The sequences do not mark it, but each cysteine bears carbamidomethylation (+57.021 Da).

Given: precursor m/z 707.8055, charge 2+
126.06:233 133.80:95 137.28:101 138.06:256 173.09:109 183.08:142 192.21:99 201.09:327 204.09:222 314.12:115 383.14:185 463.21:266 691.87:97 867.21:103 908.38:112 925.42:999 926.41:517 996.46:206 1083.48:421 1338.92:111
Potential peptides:
* EAMSAPNSHEEGR (confidence 0.90)
Modified residues: none
Calculated mass: 1413.5943 Da
Mass error: +1.5 ppm
Explained intensity: 55%
Bond coverage: 4 of 12
Measured neutral mass: 1413.596 Da
Residues the ladder does not order: E1-A2, P6-R13
Ion assignments: 925.42 is y8, 463.21 is y8 2+, 996.46 is y9, 1083.48 is y10, 201.09 is b2, 183.08 is b2-H2O, 314.12 is b3-H2O, 173.09 is a2

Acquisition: Proteins were digested with trypsin. Spectra from Q Exactive HF.